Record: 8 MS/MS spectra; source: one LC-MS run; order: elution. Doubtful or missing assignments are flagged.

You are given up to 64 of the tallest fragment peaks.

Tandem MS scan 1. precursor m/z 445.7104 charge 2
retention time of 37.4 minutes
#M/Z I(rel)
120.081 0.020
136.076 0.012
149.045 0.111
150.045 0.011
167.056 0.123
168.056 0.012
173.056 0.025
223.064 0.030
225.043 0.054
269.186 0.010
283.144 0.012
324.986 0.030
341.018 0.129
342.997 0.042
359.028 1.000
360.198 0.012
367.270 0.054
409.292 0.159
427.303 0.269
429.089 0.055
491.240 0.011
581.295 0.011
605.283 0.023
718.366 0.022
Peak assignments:
  360.198 y3
  491.240 y4
  605.283 y5
  718.366 y6
  173.056 b1
Candidates:
1. [Carbamyl]-ELNMGQR - low

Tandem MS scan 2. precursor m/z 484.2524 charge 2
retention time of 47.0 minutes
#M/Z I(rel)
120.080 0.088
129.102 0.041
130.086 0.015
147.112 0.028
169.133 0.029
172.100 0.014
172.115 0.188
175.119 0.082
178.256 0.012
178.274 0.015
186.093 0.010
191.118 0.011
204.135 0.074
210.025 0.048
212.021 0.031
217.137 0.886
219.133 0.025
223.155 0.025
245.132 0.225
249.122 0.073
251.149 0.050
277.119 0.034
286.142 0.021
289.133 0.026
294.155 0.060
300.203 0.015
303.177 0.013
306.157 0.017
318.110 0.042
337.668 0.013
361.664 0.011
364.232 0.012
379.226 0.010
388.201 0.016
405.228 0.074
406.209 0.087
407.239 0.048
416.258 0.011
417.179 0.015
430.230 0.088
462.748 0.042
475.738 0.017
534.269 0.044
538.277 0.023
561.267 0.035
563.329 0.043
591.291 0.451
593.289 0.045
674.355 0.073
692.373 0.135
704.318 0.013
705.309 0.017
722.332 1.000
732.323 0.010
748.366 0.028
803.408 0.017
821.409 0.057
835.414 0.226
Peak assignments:
  147.112 y1
  204.135 y2
  430.230 y4
  561.267 y5
  674.355 y6
  406.209 y7²⁺
  294.155 b2
  407.239 b3
  538.277 b4
  821.409 b7
  130.086 y1-NH3
  129.102 a1
  475.738 parent-NH3²⁺
Candidates:
1. [Carbamyl]-LHLMPEGK - low

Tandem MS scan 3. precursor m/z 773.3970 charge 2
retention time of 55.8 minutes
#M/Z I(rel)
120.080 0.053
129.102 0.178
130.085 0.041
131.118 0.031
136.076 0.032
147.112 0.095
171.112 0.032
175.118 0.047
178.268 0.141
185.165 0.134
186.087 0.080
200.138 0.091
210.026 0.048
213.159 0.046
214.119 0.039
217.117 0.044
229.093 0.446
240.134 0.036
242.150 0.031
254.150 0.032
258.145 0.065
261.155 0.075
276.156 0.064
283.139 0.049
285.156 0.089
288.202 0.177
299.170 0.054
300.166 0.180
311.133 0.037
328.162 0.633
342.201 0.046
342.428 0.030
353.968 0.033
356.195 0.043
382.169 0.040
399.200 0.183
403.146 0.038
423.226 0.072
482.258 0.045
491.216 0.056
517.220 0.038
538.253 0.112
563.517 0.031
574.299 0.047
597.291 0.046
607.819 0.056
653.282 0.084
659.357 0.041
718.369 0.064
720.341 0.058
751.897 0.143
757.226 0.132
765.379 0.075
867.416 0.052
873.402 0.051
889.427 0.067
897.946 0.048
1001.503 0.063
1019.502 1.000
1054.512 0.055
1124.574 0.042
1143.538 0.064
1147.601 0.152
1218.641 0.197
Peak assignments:
  147.112 y1
  276.156 y2
  423.226 y3
  538.253 y4
  653.282 y5
  1019.502 y9
  1147.601 y10
  574.299 y10²⁺
  1218.641 y11
  659.357 y12²⁺
  229.093 b2
  328.162 b3
  399.200 b4
  129.102 y1-H2O
  130.085 y1-NH3
  258.145 y2-H2O
  1001.503 y9-H2O
  311.133 b3-NH3
  382.169 b4-NH3
  300.166 a3
  171.112 int VA
  185.165 int LV-CO
  200.138 int AK
  213.159 int LV
  214.119 int NV
  285.156 int NVA
  482.258 int PGLVD
  597.291 int PGLVDD
  120.080 F immonium
Candidates:
1. [Carbamyl]-ANVAKPGLVDDFEK - fairly high

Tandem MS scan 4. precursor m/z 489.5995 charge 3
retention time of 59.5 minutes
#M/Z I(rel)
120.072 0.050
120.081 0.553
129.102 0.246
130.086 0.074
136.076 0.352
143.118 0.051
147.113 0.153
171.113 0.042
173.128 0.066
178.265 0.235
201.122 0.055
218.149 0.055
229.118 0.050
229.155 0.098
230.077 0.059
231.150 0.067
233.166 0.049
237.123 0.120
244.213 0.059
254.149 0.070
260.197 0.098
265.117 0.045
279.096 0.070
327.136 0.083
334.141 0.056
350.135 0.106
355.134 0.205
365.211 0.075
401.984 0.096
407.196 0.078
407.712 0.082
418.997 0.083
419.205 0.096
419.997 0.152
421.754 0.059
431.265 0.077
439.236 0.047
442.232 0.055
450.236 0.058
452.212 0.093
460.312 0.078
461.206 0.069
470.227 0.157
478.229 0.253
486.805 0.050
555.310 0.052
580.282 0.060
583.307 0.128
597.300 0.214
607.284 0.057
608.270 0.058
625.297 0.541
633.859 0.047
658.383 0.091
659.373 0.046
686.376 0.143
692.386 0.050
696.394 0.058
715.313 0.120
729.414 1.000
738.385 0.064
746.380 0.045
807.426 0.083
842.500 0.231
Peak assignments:
  147.113 y1
  260.197 y2
  460.312 y4
  658.383 y6
  729.414 y7
  365.211 y7²⁺
  842.500 y8
  421.754 y8²⁺
  407.196 b3
  478.229 b4
  625.297 b5
  738.385 b6
  129.102 y1-H2O
  130.086 y1-NH3
  461.206 b4-NH3
  607.284 b5-H2O
  608.270 b5-NH3
  450.236 a4
  597.300 a5
  173.128 int SL-CO
  201.122 int SL
  254.149 int LAS[Dehydrated]
  279.096 int YD
  334.141 int DAF
  350.135 int YDA
  120.081 F immonium
  136.076 Y immonium
Candidates:
1. KYDAFLAS[Dehydrated]ESLIK - low
2. KYDAFLASE[Dehydrated]SLIK - very low
Same sequence; the site is what is uncertain.

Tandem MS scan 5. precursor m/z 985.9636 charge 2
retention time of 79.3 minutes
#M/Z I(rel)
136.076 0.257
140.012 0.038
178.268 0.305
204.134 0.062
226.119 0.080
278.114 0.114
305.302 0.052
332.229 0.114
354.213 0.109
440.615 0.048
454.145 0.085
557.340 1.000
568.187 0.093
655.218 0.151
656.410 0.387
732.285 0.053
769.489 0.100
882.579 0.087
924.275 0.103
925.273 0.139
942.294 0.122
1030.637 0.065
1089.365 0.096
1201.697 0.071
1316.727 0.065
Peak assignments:
  204.134 y2
  332.229 y3
  557.340 y5
  656.410 y6
  769.489 y7
  882.579 y8
  1201.697 y11
  1316.727 y12
  454.145 b3
  568.187 b4
  655.218 b5
  942.294 b8
  1089.365 b9
  924.275 b8-H2O
  925.273 b8-NH3
  226.119 int PQ
  278.114 int YN
  354.213 int PQK
  136.076 Y immonium
Candidates:
1. C[Pyro-carbamidomethyl]FYNSDGDFLIVPQKGK - medium

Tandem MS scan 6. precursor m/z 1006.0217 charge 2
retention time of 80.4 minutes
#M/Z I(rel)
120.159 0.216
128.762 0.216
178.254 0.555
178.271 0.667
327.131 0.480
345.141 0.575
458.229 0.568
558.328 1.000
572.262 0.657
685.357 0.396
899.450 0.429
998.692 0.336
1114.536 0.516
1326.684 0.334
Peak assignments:
  558.328 y5
  899.450 y8
  1114.536 y10
  1326.684 y12
  345.141 b3
  458.229 b4
  572.262 b6
  685.357 b7
  327.131 b3-H2O
Candidates:
1. [Carbamyl]-ATEIGGILVNTPEDPNLSK - low

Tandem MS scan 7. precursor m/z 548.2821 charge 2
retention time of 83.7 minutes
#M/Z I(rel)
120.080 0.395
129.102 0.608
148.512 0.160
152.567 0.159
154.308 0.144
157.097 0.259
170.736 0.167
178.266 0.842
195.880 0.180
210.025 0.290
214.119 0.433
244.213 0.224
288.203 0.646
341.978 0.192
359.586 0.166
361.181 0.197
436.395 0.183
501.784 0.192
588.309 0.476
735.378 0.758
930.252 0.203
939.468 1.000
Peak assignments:
  288.203 y2
  588.309 y5
  735.378 y6
  939.468 y8
  157.097 b1
  214.119 b2
  129.102 a1
  120.080 F immonium
Candidates:
1. [Carbamyl]-IGFFQGDIR - fairly high

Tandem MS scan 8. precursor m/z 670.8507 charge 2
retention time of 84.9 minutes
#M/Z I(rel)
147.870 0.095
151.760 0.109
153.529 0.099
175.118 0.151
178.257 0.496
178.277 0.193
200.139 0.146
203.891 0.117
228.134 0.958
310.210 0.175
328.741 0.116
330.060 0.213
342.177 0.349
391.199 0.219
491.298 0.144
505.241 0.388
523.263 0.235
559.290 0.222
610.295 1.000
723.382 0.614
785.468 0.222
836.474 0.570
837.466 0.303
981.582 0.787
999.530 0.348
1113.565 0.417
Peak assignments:
  175.118 y1
  523.263 y4
  610.295 y5
  723.382 y6
  836.474 y7
  999.530 y8
  1113.565 y9
  228.134 b2
  342.177 b3
  505.241 b4
  200.139 a2
  391.199 int INY
Candidates:
1. [Carbamyl]-AINYLISGYQR - medium

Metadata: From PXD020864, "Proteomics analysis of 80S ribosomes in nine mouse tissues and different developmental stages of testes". The material is from Mus musculus. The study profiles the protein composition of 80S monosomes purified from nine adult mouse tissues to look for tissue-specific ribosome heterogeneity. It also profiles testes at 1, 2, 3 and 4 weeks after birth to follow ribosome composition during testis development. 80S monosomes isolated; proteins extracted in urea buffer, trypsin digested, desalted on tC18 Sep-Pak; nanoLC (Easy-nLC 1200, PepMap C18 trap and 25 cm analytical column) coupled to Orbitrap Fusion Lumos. Conditions of this sample: material: kidney; time: adult; extract: 80S ribosome (monosome) proteins. The protease used was trypsin. The fragmentation method was HCD, and the measurements were made on Orbitrap Fusion Lumos.